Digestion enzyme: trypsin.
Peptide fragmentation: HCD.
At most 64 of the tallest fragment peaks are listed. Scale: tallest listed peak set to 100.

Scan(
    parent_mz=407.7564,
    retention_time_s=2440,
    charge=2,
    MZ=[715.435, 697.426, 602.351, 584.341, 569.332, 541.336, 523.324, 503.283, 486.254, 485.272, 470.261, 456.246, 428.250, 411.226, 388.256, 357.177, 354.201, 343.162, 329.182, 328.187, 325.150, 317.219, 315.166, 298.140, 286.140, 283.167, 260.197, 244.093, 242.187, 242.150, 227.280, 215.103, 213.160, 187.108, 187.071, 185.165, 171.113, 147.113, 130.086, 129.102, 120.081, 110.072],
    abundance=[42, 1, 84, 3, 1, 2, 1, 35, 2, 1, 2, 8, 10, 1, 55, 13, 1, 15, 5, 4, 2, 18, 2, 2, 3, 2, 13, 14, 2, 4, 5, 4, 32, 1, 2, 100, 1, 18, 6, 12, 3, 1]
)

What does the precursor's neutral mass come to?
Take the m/z, subtract 1.00728, multiply what remains by 2, and you get 813.498 Da.

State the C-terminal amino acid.
K, lysine.

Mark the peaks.
| m/z | ion |
|---|---|
| 147.113 | y1 |
| 260.197 | y2 |
| 317.219 | y3 |
| 388.256 | y4 |
| 503.283 | y5 |
| 602.351 | y6 |
| 715.435 | y7 |
| 213.160 | b2 |
| 129.102 | y1-H2O |
| 130.086 | y1-NH3 |
| 242.187 | y2-H2O |
| 485.272 | y5-H2O |
| 486.254 | y5-NH3 |
| 584.341 | y6-H2O |
| 697.426 | y7-H2O |
| 185.165 | a2 |
| 171.113 | GL internal |
| 187.071 | DA internal |
| 187.108 | VD-CO internal |
| 215.103 | VD internal |
| 242.150 | AGL internal |
| 244.093 | DAG internal |
| 286.140 | VDA internal |
| 328.187 | LVD internal |
| 343.162 | VDAG internal |
| 357.177 | DAGL internal |

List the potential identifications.
VLVDAGLK [99%]

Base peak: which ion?
At m/z 185.165 the ion is a2, which denotes the first 2 residues (VL), charge 1+, minus CO.

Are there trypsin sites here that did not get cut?
No.

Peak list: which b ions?
b2.